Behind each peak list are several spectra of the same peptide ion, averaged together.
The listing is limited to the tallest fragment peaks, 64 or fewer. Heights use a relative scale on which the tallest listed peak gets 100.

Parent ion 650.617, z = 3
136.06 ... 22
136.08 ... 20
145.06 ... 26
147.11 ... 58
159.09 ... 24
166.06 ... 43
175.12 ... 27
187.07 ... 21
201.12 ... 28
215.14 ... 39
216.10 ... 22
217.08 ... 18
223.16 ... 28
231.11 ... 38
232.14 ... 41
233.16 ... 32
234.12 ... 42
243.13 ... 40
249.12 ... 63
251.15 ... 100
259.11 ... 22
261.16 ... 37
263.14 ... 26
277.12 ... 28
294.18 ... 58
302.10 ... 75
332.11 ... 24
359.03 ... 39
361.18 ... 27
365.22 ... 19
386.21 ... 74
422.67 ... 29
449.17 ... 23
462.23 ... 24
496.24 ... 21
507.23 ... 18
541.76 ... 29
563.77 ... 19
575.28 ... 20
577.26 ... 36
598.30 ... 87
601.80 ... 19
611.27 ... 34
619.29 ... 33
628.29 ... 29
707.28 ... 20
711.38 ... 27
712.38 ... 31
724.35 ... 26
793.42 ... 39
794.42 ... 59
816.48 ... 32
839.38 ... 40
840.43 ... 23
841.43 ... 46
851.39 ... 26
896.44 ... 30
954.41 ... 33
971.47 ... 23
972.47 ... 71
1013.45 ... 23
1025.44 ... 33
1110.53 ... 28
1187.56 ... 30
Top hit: SEDIDTIDGN[+0.9840]WQVDEGR
Assignment confidence: good
PTMs: deamidation on N10 | Molecular formula: C80H120N22O35 | Intensity explained: 8% | Bonds covered: 6 of 16 | Order not fixed by the main ion series: S1-E2, I4-Q12, V13-D14
Peaks accounted for:
- y1, 175.12
- y2, 232.14
- y3, 361.18
- y5, 575.28
- b2, 217.08
- b3, 332.11
- imm. W, 159.09

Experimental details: Sample origin: Escherichia coli. The technique used to fragment the peptides was HCD.